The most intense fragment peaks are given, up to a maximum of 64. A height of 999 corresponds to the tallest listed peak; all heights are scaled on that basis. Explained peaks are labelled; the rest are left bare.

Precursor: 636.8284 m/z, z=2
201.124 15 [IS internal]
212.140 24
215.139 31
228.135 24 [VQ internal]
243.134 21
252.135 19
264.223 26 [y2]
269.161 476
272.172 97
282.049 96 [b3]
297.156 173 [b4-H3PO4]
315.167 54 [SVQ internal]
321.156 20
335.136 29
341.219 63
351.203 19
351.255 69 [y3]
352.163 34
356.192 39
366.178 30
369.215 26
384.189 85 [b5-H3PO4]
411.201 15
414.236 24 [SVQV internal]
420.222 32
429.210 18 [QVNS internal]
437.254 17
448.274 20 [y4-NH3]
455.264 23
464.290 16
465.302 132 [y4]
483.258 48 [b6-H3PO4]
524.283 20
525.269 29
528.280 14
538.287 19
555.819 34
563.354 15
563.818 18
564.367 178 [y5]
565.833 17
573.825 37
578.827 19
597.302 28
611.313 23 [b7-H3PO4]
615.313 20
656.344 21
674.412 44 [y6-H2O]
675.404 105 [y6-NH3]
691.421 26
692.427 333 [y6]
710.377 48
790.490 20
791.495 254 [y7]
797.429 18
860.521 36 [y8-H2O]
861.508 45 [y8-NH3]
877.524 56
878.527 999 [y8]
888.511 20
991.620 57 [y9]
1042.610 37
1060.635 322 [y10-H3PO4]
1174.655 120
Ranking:
1) GGS(+79.97)ISVQVNSIK(+4.03): firm, 99%
Modifications: phosphorylation on S3 and a SILAC label on K12 | Elemental formula: C50H86[2H]4N15O21P | Monoisotopic mass: 1271.6424 Da | Precursor error: -0.2 ppm | Explained intensity: 66% | Bonds covered: 8 of 11 | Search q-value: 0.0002 | Protein match: Nucleolar and coiled-body phosphoprotein 1 (NOLC1, Q14978) | Residues: 684-695 | Observed mass: 1271.642 Da | Residues whose order the peaks leave open: G1-S3, I11-K12

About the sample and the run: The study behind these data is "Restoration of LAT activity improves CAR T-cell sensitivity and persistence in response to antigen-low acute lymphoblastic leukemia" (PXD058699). Species: Homo sapiens. The protease used was trypsin. Spectra from Q Exactive HF-X. The software merged each recognised isotope cluster into one peak at charge 1.